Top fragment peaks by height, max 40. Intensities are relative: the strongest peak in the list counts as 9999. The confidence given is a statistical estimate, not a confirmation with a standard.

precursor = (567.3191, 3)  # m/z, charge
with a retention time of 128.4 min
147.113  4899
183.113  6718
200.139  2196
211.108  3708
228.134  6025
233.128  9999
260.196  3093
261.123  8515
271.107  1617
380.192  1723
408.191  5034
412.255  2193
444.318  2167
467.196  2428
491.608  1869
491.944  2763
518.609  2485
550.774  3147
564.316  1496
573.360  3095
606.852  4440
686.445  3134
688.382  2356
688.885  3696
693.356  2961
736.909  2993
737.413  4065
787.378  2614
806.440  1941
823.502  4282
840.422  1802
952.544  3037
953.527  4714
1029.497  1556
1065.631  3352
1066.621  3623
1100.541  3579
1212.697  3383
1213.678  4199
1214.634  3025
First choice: INPYFLEHIEALIK, 99%
Modified residues: none; Elemental formula: C82H126N18O21; Error: +0.6 ppm; Share of listed intensity explained: 54%; Cleavages seen: 11 of 13; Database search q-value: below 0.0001; Protein: Carbamoyl phosphate synthase large subunit (carB, A0A1Z3NB39); Order not shown by the fragments: I1-N2, A11-L12
Ion assignments: 147.113 = y1 | 200.139 = a2 | 211.108 = b2-NH3 | 228.134 = b2 | 260.196 = y2 | 380.192 = internal LEH | 408.191 = internal PYF | 412.255 = y7++ | 444.318 = y4 | 491.608 = y12+++ | 491.944 = y12+++ 13C | 573.360 = y5 | 606.852 = y10++ | 686.445 = y6 | 688.382 = y11++ | 688.885 = y11++ 13C | 736.909 = y12++ | 737.413 = y12++ 13C | 787.378 = internal PYFLEH | 823.502 = y7 | 952.544 = y8 | 1065.631 = y9 | 1212.697 = y10

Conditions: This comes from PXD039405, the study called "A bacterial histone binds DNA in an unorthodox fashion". The sample: organism: Bdellovibrio bacteriovorus; material: cells; extract: whole cell extract; method: Q Exactive, HCD, 120 min gradient. The digestion used trypsin. Fragmentation: HCD.